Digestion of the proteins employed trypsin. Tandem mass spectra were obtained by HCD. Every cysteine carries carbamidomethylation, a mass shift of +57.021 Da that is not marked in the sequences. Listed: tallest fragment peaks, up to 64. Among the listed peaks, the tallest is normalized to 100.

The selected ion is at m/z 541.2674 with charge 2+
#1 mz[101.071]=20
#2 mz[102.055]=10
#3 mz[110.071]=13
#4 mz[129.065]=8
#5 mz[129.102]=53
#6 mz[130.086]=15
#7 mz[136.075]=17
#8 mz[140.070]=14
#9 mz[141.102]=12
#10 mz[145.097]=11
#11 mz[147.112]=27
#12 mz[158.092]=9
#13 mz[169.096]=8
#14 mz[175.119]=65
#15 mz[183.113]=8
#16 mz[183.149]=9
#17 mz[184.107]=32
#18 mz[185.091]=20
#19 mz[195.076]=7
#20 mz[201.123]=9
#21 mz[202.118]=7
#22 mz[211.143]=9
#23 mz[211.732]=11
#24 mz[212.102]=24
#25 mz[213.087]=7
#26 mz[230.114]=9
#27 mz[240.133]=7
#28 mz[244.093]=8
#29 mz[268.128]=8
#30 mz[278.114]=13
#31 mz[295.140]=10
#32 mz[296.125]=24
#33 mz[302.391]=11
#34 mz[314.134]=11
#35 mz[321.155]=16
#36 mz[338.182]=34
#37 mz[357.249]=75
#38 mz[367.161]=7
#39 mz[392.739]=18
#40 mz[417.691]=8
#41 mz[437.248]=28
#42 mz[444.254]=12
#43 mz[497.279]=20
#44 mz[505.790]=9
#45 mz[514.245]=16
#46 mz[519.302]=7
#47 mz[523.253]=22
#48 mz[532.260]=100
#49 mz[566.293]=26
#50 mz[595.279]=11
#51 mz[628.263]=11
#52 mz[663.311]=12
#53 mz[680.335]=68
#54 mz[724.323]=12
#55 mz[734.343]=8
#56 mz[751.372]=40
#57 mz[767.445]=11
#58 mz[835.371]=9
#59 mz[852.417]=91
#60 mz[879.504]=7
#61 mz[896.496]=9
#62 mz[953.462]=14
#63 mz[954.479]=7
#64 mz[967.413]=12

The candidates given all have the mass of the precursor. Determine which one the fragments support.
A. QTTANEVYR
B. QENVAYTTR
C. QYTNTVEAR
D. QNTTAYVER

A. Looking at matched b and y ions, we get 9 for A, 2 for B, 2 for C and 3 for D.

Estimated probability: 99%
Fragment assignments:
m/z 175.12: y1
m/z 338.18: y2
m/z 437.25: y3
m/z 566.29: y4
m/z 680.34: y5
m/z 751.37: y6
m/z 852.42: y7
m/z 953.46: y8
m/z 230.11: b2
m/z 158.09: y1-NH3
m/z 321.16: y2-NH3
m/z 663.31: y5-NH3
m/z 734.34: y6-NH3
m/z 212.10: b2-H2O
m/z 213.09: b2-NH3
m/z 314.13: b3-NH3
m/z 628.26: b6-NH3
m/z 101.07: a1
m/z 202.12: a2
m/z 532.26: p-H2O^2
m/z 244.09: internal NE
m/z 102.06: E immonium
m/z 136.08: Y immonium
m/z 954.48: y8 iso1